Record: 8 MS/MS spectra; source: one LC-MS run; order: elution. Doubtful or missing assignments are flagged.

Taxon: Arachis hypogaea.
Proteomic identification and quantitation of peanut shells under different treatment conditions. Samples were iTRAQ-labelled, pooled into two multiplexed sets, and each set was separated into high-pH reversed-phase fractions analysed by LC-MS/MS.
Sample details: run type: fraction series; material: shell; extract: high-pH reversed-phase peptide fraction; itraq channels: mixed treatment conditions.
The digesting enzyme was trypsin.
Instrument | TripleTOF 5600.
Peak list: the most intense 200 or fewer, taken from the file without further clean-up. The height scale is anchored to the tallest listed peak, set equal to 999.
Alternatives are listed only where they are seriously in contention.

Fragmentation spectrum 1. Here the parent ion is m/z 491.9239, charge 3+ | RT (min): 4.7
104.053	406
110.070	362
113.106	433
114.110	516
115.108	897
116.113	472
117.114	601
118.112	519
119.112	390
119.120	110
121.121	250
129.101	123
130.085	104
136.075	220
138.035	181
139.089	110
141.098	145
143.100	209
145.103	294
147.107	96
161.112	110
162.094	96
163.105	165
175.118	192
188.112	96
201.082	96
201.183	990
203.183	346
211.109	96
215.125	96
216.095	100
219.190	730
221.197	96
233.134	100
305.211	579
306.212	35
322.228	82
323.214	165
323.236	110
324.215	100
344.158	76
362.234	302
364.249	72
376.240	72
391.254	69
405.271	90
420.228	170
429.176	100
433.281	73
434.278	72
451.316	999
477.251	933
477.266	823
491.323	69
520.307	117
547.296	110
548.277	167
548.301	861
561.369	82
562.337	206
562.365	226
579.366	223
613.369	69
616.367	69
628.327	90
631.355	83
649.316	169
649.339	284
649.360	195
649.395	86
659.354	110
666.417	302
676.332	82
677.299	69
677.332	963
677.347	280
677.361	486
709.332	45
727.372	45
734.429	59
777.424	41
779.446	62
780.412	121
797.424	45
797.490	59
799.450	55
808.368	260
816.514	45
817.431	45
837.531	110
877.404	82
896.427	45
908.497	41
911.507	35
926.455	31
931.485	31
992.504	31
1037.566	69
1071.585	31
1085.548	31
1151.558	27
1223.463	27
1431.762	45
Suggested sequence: (itraq8)-GDAEMSQK(itraq8) [0.90]
Mods: an iTRAQ 8-plex tag on the N-terminus and an iTRAQ 8-plex tag on K8; Intensity explained: 46%; Cleavages seen: 7 of 7; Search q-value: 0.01; Order not shown by the fragments: none
What each peak is: {"451.316": "y1", "579.366": "y2", "666.417": "y3", "362.234": "b1", "477.266": "b2", "548.301": "b3", "677.347": "b4", "808.368": "b5", "561.369": "y2-H2O", "649.395": "y3-NH3", "779.446": "y4-H2O", "780.412": "y4-NH3", "908.497": "y5-H2O", "548.277": "y7-NH3^2", "877.404": "b6-H2O", "520.307": "a3", "104.053": "imm M", "305.211": "whole tag", "113.106": "reporter ion", "114.110": "reporter ion", "115.108": "reporter ion", "116.113": "reporter ion", "117.114": "reporter ion", "118.112": "reporter ion", "119.112": "reporter ion", "119.120": "reporter ion", "121.121": "reporter ion", "306.212": "whole tag M+1"}

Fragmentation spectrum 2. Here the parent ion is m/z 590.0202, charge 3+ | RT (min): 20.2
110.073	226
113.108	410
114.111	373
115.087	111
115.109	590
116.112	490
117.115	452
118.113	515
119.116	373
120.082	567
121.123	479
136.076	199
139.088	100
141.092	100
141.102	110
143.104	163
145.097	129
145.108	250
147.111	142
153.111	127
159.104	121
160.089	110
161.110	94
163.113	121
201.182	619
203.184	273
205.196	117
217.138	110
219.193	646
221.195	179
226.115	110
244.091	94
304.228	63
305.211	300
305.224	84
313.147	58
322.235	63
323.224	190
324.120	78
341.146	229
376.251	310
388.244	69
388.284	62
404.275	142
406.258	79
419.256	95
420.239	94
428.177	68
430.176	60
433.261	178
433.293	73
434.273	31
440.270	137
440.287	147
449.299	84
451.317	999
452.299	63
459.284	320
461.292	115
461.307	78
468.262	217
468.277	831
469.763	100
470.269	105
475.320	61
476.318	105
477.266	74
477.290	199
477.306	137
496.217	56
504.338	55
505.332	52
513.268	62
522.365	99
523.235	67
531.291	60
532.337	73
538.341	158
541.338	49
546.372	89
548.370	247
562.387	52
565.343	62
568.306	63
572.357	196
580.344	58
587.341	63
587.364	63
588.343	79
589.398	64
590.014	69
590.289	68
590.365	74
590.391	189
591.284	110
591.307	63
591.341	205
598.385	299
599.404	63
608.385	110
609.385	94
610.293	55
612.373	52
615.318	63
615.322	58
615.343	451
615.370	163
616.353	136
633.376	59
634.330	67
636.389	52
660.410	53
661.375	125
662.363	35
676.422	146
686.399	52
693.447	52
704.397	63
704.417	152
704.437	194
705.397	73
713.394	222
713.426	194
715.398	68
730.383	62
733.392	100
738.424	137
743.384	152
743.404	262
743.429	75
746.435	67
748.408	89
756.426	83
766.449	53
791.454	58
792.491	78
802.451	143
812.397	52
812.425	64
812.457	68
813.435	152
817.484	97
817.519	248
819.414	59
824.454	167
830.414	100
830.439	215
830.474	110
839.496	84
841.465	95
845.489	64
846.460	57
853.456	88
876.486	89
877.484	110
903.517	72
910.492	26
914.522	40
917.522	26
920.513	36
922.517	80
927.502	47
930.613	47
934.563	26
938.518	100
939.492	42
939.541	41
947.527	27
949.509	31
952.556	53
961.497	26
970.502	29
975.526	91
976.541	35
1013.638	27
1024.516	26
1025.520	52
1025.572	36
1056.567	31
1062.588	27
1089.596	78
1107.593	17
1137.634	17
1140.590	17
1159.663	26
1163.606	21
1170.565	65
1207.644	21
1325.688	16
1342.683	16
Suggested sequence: unknown

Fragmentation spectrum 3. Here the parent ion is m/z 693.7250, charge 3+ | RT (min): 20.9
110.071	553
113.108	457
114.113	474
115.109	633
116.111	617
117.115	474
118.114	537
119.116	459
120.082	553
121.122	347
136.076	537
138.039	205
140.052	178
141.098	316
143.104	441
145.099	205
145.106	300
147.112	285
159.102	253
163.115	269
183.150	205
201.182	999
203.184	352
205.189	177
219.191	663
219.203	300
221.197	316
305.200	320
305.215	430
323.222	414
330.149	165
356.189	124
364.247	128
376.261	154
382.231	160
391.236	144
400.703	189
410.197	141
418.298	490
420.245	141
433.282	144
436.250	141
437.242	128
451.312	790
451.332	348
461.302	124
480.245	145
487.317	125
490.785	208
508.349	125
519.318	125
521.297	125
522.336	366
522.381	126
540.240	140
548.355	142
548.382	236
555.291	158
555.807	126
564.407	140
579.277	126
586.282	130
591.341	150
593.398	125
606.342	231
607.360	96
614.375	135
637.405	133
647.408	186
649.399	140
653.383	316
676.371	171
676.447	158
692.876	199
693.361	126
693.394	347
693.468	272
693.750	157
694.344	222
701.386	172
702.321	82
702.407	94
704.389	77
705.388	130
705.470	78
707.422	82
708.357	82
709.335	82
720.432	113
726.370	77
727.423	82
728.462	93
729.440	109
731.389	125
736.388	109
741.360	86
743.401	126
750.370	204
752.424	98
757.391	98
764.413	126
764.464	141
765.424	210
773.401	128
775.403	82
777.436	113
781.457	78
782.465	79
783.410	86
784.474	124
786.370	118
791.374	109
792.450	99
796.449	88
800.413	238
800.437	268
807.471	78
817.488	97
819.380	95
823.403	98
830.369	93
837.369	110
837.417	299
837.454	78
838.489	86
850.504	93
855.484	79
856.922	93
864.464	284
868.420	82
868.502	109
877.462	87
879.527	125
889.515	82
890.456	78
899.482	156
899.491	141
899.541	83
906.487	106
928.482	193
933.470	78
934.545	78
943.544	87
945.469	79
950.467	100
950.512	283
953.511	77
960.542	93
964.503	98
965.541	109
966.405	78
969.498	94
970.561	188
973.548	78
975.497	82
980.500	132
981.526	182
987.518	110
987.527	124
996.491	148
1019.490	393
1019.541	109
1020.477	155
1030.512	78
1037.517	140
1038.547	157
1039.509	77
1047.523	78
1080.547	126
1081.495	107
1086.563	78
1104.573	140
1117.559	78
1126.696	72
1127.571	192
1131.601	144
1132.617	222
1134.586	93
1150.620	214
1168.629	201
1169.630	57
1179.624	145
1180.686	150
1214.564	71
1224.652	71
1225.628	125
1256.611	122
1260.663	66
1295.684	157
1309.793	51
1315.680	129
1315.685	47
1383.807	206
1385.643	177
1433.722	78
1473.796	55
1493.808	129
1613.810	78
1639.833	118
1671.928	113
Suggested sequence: (itraq8)-DVSHGVPIDAFSVK(itraq8) [0.55]
What each peak is: {"451.312": "y1", "784.474": "y4", "970.561": "y6", "1180.686": "y8", "420.245": "b1", "519.318": "b2", "606.342": "b3", "743.401": "b4", "800.413": "b5", "899.491": "b6", "1224.652": "b9", "1295.684": "b10", "838.489": "y5-NH3", "953.511": "y6-NH3", "110.071": "imm H", "305.215": "whole tag", "113.108": "reporter ion", "114.113": "reporter ion", "115.109": "reporter ion", "116.111": "reporter ion", "117.115": "reporter ion", "118.114": "reporter ion", "119.116": "reporter ion", "121.122": "reporter ion"}

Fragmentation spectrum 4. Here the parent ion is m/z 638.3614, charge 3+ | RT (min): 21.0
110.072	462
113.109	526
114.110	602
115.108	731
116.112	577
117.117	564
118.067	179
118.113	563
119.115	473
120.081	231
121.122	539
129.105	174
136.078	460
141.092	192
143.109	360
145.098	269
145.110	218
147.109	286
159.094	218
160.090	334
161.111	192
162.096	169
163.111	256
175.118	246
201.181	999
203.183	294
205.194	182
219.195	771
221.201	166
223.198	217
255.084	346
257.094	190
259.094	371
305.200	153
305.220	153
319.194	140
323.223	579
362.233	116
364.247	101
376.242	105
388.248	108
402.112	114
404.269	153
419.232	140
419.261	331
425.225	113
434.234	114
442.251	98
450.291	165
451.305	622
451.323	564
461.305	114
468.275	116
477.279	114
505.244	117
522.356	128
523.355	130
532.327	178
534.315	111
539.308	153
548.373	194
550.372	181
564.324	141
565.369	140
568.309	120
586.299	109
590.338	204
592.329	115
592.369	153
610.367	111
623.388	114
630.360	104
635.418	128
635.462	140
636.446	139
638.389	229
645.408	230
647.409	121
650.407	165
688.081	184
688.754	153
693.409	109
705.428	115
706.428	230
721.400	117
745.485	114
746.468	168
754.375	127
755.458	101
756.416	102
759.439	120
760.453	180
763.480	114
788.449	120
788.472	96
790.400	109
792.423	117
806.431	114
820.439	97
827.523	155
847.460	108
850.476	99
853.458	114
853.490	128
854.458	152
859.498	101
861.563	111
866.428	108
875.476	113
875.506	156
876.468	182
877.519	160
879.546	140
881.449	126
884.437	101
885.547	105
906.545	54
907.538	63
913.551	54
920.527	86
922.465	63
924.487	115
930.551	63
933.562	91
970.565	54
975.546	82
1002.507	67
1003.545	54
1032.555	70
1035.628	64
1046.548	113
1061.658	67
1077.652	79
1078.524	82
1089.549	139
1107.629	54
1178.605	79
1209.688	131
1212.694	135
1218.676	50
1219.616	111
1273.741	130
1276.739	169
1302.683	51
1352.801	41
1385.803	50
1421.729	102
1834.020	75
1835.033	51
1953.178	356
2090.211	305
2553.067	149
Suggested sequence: not identified

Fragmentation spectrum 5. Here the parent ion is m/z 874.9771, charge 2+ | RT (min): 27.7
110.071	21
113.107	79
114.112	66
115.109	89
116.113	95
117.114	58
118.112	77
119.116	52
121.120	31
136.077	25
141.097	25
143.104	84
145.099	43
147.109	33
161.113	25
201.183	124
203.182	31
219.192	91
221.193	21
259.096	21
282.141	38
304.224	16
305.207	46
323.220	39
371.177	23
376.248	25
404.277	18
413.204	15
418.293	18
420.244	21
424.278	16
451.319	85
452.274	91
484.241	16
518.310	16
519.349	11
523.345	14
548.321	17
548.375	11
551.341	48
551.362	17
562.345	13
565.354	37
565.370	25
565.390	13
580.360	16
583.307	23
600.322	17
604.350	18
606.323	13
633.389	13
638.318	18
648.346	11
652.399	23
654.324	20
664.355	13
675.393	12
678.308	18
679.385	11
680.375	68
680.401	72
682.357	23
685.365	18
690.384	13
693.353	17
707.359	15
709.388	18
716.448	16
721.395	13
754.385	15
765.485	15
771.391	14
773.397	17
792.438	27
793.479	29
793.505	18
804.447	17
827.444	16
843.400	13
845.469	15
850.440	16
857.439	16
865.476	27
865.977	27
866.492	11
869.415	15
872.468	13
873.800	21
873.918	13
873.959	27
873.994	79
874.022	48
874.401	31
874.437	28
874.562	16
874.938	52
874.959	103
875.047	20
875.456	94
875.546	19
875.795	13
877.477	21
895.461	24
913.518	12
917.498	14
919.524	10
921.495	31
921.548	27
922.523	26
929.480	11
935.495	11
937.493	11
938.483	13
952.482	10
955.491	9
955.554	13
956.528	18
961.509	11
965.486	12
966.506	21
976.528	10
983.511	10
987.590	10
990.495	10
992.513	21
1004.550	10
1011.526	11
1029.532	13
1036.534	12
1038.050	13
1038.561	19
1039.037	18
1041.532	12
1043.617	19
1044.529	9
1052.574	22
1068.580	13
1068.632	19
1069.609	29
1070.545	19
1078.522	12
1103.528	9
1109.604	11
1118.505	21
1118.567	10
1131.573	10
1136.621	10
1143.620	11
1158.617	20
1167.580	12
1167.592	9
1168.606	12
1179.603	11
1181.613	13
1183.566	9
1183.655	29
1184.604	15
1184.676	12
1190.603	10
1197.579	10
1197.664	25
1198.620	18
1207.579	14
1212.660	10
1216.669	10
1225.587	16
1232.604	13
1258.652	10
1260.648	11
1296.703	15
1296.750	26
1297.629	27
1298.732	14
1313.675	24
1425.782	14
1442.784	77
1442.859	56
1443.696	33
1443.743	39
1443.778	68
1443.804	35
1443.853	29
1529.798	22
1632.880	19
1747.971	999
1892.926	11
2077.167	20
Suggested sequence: no confident match

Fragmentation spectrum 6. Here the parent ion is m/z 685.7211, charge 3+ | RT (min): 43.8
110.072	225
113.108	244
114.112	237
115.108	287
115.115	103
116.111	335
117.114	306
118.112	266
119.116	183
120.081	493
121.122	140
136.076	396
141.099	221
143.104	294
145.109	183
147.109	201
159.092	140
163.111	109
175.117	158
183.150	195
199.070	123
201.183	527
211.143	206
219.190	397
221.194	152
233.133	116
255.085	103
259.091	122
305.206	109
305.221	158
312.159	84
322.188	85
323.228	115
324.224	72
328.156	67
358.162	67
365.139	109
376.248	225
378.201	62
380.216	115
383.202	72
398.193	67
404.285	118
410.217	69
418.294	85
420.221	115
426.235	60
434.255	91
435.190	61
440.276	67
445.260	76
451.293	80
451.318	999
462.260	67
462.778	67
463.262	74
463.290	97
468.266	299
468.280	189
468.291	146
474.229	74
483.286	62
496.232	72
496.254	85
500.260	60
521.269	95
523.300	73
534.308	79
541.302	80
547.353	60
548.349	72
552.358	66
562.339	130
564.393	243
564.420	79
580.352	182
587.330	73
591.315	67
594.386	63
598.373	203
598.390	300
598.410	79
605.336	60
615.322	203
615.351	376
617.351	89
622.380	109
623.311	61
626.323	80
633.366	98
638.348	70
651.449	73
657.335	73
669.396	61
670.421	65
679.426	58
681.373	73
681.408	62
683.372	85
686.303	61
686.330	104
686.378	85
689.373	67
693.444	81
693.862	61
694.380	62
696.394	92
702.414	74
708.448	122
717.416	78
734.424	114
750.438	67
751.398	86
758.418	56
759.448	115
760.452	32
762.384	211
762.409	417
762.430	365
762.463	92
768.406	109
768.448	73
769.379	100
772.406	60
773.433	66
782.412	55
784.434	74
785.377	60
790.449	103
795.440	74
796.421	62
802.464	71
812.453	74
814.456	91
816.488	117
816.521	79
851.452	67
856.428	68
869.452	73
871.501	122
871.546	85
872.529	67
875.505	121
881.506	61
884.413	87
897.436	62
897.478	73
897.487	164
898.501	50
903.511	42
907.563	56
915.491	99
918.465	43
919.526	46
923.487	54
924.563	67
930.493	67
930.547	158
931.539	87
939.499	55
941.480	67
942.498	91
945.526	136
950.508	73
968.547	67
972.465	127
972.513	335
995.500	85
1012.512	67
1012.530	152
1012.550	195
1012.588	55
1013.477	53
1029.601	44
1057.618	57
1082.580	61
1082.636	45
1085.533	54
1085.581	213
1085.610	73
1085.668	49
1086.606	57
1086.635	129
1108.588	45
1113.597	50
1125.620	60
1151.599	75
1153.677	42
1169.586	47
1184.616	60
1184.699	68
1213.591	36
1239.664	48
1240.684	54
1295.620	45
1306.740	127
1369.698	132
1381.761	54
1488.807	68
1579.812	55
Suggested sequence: (itraq8)-ASAFSFGLVYGSIK(itraq8) [0.90]
Mods: an iTRAQ 8-plex tag on the N-terminus and an iTRAQ 8-plex tag on K14; Intensity explained: 24%; Cleavages seen: 12 of 13; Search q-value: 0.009; Order not shown by the fragments: G11-S12
What each peak is: {"451.318": "y1", "564.393": "y2", "708.448": "y4", "871.501": "y5", "376.248": "b1", "463.290": "b2", "534.308": "b3", "681.373": "b4", "768.406": "b5", "915.491": "b6", "972.513": "b7", "1085.581": "b8", "562.339": "y8-NH3^2", "445.260": "b2-H2O", "897.487": "b6-H2O", "136.076": "imm Y", "113.108": "reporter ion", "114.112": "reporter ion", "115.108": "reporter ion", "115.115": "reporter ion", "116.111": "reporter ion", "117.114": "reporter ion", "118.112": "reporter ion", "119.116": "reporter ion", "121.122": "reporter ion"}

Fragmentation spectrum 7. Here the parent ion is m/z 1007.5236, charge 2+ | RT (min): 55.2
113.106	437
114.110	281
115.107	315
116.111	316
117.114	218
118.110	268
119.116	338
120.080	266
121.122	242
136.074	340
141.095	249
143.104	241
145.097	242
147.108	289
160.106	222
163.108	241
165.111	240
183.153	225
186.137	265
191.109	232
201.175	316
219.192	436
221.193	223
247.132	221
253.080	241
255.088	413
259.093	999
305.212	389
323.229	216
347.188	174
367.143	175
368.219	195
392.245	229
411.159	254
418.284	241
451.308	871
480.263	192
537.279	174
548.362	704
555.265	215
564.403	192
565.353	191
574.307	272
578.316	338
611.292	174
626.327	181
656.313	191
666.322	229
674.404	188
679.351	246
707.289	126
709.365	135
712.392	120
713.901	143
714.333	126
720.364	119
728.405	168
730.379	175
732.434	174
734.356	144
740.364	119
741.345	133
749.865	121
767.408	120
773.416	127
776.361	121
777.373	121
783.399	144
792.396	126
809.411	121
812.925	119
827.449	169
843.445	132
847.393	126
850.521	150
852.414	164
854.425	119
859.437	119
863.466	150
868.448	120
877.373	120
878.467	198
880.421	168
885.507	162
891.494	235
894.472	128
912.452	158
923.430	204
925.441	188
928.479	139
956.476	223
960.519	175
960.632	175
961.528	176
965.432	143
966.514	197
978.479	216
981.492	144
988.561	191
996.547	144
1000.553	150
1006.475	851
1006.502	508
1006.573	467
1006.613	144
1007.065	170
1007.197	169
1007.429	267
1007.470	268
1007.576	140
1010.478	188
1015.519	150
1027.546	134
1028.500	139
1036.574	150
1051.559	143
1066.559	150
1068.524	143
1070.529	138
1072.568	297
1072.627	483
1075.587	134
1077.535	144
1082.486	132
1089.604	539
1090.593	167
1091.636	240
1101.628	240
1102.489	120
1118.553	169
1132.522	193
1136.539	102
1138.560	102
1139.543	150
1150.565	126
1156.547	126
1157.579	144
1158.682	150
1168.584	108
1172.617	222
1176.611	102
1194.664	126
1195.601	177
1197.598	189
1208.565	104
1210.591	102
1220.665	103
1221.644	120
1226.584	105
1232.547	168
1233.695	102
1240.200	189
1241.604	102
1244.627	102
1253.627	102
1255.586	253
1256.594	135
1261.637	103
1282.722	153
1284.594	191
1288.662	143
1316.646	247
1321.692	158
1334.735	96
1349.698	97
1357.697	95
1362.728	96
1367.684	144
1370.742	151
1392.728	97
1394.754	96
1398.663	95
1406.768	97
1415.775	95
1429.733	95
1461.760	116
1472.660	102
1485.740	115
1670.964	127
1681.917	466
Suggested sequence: no reliable match

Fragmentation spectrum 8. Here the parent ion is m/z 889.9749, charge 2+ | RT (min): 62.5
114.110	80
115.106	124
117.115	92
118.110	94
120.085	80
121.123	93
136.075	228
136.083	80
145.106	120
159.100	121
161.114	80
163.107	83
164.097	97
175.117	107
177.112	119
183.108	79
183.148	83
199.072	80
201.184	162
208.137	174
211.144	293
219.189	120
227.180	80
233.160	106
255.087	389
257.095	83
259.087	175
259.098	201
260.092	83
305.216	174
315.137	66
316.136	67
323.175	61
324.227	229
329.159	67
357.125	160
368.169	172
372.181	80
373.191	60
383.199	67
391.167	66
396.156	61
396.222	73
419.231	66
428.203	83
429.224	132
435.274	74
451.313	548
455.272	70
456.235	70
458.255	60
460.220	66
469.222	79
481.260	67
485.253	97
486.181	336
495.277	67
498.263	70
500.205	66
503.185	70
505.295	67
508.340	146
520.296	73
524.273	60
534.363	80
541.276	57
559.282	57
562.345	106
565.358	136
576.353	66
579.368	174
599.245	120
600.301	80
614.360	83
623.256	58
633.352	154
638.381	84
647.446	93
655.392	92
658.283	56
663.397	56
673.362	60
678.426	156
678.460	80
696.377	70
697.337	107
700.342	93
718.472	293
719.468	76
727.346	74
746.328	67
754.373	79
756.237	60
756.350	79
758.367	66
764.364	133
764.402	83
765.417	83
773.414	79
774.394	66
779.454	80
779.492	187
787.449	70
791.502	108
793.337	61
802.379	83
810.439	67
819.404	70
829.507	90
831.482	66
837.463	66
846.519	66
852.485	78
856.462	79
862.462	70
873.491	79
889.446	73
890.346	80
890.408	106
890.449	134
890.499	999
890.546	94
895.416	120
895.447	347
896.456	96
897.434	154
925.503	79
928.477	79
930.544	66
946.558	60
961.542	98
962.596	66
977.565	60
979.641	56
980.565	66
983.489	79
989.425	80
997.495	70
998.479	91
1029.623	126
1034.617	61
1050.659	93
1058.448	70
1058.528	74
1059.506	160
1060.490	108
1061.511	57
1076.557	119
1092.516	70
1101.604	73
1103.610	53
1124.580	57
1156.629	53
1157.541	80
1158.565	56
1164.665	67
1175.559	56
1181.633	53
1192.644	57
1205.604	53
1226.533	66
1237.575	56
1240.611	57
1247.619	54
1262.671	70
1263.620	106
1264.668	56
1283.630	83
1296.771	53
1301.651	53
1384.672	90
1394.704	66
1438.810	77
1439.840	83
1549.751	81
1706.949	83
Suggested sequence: not identified